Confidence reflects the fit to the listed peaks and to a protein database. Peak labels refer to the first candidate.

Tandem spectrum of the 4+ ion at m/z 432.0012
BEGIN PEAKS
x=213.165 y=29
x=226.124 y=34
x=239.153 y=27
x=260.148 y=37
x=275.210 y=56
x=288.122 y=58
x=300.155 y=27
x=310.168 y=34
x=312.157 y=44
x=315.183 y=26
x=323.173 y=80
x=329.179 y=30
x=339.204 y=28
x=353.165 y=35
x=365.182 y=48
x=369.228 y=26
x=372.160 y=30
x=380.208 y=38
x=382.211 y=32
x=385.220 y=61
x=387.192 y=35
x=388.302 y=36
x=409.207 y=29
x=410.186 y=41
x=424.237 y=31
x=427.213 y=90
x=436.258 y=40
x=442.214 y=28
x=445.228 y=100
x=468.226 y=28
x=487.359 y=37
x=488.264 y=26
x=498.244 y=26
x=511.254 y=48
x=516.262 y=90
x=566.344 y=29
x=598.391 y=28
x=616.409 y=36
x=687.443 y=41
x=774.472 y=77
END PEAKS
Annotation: 275.21 -> y2, 288.12 -> internal-SAE, 300.16 -> internal-AEV, 323.17 -> internal-PPQ, 339.20 -> y9+++, 387.19 -> internal-SAEV, 427.21 -> b4-H2O, 436.26 -> internal-PPQI, 445.23 -> b4, 487.36 -> y4, 488.26 -> a5, 498.24 -> b5-H2O, 511.25 -> b10-NH3++, 516.26 -> b5, 598.39 -> y5-H2O, 616.41 -> y5, 687.44 -> y6, 774.47 -> y7
Putative peptide: GQKMAPPQISAEVLKK
Estimated probability: 99%
Modified residues: none | Calculated monoisotopic mass: 1723.9655 Da | Precursor error: +5.9 ppm

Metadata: Protease for the digest: trypsin.